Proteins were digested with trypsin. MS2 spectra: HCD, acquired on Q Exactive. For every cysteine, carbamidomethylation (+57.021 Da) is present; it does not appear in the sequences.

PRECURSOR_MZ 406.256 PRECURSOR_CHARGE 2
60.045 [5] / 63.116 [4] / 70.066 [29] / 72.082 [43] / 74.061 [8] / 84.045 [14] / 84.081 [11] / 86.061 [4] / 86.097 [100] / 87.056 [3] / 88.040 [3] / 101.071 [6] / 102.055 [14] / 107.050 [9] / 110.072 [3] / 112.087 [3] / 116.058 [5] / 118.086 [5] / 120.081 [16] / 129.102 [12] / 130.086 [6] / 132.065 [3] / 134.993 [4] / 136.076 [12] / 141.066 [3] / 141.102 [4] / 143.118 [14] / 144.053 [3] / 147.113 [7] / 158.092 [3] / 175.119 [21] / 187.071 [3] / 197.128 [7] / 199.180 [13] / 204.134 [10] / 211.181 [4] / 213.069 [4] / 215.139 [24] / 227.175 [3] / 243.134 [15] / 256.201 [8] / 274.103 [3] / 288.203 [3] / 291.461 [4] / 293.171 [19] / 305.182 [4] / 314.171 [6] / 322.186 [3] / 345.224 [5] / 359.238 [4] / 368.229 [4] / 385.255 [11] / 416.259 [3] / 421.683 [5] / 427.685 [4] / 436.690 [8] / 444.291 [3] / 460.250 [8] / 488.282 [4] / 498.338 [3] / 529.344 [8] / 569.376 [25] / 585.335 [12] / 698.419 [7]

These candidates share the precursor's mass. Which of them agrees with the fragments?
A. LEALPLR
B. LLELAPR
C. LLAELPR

A

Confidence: almost certain, 99%
Fragment ions: immonium L/I 86.097, immonium P 70.066, y5 569.376, a2 215.139, y1 175.119, b2 243.134, immonium E-H2O 84.045, immonium E 102.055, y3 385.255, y6 698.419, b3 314.171, y3-NH3 368.229, y2 288.203, y4 498.338, y1-NH3 158.092, immonium R-NH3 112.087